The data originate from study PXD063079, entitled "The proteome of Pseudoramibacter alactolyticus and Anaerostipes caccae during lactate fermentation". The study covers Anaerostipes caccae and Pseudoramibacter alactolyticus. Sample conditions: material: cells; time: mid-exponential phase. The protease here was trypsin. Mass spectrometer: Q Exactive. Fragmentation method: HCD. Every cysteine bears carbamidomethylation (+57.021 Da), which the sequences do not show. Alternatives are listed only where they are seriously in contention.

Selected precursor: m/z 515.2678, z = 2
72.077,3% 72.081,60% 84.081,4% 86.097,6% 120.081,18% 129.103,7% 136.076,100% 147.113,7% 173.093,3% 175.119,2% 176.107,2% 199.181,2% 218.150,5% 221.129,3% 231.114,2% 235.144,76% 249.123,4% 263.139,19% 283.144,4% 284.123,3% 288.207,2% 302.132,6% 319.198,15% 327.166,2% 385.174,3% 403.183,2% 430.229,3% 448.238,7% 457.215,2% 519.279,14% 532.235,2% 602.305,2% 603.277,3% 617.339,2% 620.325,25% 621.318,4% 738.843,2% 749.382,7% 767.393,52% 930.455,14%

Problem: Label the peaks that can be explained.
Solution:
m/z 147.113: y1 +K
m/z 218.150: y2 +A
m/z 319.198: y3 +T
m/z 448.238: y4 +E
m/z 519.279: y5 +A
m/z 620.325: y6 +T
m/z 767.393: y7 +F
m/z 930.455: y8 +Y
m/z 263.139: b2 +VY
m/z 129.103: y1-H2O
m/z 430.229: y4-H2O
m/z 749.382: y7-H2O
m/z 457.215: y8-NH3(2+)
m/z 235.144: a2
m/z 173.093: internal-TA
m/z 221.129: internal-FT-CO
m/z 231.114: internal-FT-H2O
m/z 249.123: internal-FT
m/z 403.183: internal-TAET
m/z 72.081: imm. V
m/z 84.081: imm. K-NH3
m/z 120.081: imm. F
m/z 136.076: imm. Y

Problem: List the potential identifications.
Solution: VYFTAETAK, 0.99

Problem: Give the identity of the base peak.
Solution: The ion imm. Y accounts for m/z 136.076: the immonium ion of tyrosine.